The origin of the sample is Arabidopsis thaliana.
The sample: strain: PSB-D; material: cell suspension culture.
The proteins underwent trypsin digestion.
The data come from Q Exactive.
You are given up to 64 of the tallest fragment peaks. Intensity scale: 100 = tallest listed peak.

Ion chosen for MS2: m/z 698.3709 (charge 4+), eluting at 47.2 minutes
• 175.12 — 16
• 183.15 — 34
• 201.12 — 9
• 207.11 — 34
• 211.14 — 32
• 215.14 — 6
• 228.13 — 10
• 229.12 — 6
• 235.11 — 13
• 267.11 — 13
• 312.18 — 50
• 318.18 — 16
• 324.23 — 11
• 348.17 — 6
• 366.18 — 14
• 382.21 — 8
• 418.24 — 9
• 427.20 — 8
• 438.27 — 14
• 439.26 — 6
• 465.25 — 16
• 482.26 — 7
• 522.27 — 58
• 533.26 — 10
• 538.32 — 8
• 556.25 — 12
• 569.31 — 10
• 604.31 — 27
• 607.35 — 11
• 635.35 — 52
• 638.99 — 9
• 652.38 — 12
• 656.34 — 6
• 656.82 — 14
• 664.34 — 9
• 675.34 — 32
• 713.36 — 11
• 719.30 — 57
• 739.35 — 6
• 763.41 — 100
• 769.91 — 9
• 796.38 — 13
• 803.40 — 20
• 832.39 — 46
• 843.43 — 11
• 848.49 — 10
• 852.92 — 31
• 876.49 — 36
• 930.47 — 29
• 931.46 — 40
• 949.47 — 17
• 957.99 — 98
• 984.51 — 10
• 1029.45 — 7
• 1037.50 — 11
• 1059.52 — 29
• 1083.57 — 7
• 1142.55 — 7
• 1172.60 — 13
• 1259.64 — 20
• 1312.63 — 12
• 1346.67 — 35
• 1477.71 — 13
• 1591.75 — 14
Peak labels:
mz,ion
763.41,b7
957.99,y16++
522.27,b5
719.30,y5
635.35,b6
312.18,y2
832.39,y6
931.46,y7
876.49,b8
1346.67,y11
183.15,internal LP-CO
211.14,internal LP
852.92,y14++
1059.52,y8
1259.64,y10
949.47,y16-NH3++
318.18,b6++
465.25,b4
175.12,y1
1591.75,y13
366.18,b3
438.27,internal PILN
1172.60,y9
1477.71,y12
267.11,b2
796.38,y13++
556.25,y4
607.35,a6
324.23,internal LPI
228.13,internal LN
569.31,internal PILNM
201.12,internal SL
638.99,y16+++
427.20,y3
382.21,b7++
348.17,b3-H2O
229.12,internal EV
739.35,y12++
656.34,internal PILNMS
Call: HEVVGLQLPILNMSSLQVIYEDHR [99%]
Error: +0.4 ppm
Matched intensity: 75%